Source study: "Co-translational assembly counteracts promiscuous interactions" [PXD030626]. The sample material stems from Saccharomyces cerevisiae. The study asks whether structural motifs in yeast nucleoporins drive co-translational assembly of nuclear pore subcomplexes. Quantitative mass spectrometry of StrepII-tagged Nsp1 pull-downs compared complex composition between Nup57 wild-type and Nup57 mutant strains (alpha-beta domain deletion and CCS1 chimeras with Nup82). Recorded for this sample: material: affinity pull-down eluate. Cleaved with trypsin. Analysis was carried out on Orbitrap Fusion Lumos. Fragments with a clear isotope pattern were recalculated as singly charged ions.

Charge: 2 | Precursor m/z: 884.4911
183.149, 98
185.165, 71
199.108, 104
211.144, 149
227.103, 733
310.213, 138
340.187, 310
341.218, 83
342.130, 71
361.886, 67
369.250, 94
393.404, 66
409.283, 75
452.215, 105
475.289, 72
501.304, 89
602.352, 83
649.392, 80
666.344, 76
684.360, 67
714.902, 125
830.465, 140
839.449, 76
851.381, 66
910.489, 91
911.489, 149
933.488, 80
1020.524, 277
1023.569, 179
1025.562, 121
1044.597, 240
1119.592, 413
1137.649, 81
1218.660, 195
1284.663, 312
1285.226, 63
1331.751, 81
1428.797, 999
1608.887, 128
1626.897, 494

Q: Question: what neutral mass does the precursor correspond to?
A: (m/z − 1.00728) × 2 = 1766.968 Da.

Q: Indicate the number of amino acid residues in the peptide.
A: 16 residues in total.

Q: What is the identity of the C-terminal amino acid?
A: That is lysine (K).

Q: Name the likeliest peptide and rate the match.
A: PEIPLVVSTDLESIQK - confident

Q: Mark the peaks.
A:
| m/z | ion |
|---|---|
| 183.149 | internal IP-CO |
| 199.108 | a2 |
| 211.144 | internal IP |
| 227.103 | b2 |
| 310.213 | internal PLV |
| 340.187 | b3 |
| 409.283 | internal PLVV |
| 475.289 | y4 |
| 649.392 | b6 |
| 714.902 | y13++ |
| 933.488 | y8 |
| 1020.524 | y9 |
| 1119.592 | y10 |
| 1218.660 | y11 |
| 1331.751 | y12 |
| 1428.797 | y13 |

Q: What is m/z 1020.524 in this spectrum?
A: m/z 1020.524 represents y9, namely the last 9 residues (STDLESIQK), charge 1+.

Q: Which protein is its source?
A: Large ribosomal subunit protein uL4A (RPL4A, P10664), residues 146 to 161 (not unique: other genes encoding it, 1).

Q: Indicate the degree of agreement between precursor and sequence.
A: The calculated m/z is 884.4906, so the error is +0.6 ppm.

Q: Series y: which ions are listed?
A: y4, y8, y9, y10, y11, y12 and y13.